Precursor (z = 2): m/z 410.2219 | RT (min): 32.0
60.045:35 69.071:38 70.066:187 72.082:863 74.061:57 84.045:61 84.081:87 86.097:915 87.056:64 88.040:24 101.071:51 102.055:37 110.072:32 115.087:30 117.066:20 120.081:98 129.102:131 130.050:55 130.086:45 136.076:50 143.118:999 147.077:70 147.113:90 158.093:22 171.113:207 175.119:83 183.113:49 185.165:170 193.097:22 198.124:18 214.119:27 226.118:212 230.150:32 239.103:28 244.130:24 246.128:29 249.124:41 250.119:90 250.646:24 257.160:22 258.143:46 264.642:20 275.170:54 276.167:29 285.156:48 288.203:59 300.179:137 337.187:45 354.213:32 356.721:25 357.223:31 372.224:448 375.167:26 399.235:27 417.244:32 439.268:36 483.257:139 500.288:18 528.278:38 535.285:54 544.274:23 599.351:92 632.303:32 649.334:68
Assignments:
ion	m/z
y1 +K	147.113
y2 +Q	275.170
y3 +P	372.224
y4 +Y	535.285
y5 +N	649.334
b2 +AV	171.113
b3 +N	285.156
y1-18	129.102
y1-17	130.086
y2-17	258.143
y3-18	354.213
y5-17	632.303
a2	143.118
a3	257.160
internal PQ-28	198.124
internal VN	214.119
internal PQ	226.118
internal NYP	375.167
immonium P	70.066
immonium V	72.082
immonium Q-17	84.045
immonium K-17	84.081
immonium N	87.056
immonium Q	101.071
immonium Y	136.076
Putative IDs: {"AVNYPQK": 0.99}
Modified residues: none; Precursor error: +0.7 ppm; Source protein: Mucin 5.1, oligomeric mucus/gel-forming (muc5.1, X1WBL9); Precursor neutral mass: 818.429 Da; Order taken from the database: A1-V2

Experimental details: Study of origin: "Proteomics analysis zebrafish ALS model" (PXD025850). The sample was obtained from Danio rerio. Sample conditions: material: whole larvae; time: 6 days post fertilization. Protease used: trypsin. The instrument used was Q Exactive.